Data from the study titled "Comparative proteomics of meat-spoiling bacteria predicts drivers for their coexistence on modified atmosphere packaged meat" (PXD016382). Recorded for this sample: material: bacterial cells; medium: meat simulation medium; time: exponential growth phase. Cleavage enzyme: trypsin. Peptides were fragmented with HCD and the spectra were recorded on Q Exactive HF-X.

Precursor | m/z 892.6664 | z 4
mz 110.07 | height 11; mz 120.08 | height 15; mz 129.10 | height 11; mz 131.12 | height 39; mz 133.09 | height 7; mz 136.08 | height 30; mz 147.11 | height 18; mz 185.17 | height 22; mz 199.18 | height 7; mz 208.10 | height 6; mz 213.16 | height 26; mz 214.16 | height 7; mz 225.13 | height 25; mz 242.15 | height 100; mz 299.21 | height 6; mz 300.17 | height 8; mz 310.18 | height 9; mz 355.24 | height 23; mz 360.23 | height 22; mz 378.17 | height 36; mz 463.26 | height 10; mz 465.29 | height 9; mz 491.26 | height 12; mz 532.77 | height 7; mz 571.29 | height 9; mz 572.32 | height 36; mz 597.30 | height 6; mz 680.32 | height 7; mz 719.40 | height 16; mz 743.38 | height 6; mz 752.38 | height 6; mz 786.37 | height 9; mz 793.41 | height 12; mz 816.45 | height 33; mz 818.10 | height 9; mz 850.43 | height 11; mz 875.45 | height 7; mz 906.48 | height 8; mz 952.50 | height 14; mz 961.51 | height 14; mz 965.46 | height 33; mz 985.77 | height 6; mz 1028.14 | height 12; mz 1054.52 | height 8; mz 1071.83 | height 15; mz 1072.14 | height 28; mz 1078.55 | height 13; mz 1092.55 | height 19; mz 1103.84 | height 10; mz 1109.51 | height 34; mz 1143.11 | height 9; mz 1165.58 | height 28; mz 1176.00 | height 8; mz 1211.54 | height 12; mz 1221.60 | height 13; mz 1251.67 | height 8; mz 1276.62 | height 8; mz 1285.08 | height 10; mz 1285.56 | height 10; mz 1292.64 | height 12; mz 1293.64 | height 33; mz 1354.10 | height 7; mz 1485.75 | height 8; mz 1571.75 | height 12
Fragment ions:
147.11,y1 +K
310.18,y2 +Y
571.29,y4 +NF
532.77,y8++
1176.00,y19++
1028.14,y26+++
1109.51,y28+++ +LM
242.15,b2 +LQ
355.24,b3 +L
129.10,y1-H2O
225.13,b2-NH3
491.26,b9-H2O++
214.16,a2
110.07,immonium H
120.08,immonium F
136.08,immonium Y
Matches: {"LQLMGAFTHFATADDNNQSYYDHQVENFYK": "about even, 60%"}
Probably co-isolated: VDYIQSIDMFPQTAR, 2+, precursor 892.45. Ions: b3 378.17, y5 572.32, y6 719.40, y7 850.43, y8 965.46, y9 1078.55, y10 1165.58, y11 1293.64